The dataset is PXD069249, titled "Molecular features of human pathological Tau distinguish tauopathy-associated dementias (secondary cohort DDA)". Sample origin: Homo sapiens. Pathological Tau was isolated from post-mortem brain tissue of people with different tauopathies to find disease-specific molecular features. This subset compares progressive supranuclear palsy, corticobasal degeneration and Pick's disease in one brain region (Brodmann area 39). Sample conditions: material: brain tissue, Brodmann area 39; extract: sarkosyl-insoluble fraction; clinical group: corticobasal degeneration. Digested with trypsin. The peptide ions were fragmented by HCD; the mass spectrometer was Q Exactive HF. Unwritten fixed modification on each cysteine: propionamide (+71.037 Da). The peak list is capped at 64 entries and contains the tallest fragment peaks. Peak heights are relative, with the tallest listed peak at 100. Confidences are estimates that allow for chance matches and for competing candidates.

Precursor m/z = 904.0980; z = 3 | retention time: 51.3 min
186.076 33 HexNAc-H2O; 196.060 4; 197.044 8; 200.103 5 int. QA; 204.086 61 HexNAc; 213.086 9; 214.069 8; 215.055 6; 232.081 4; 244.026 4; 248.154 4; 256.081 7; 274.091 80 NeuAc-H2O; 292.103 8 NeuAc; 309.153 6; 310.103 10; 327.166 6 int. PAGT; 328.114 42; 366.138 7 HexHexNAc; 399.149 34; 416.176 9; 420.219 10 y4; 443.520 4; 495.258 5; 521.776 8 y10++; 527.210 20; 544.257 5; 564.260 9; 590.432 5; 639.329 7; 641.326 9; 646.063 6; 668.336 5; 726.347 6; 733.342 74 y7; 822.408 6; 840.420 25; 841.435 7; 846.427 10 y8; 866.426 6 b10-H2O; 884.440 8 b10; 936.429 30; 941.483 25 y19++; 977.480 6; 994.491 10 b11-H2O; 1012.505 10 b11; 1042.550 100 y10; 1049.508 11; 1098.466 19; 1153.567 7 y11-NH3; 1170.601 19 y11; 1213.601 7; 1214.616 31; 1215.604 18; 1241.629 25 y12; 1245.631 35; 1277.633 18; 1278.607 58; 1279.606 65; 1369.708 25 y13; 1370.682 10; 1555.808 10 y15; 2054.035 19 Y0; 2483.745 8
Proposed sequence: TAPAGTSVQAQPVLPTDSASR + O-linked sugar of composition HexNAc1Hex1NeuAc1 (+656.228 Da) (site open)
Confidence: 90%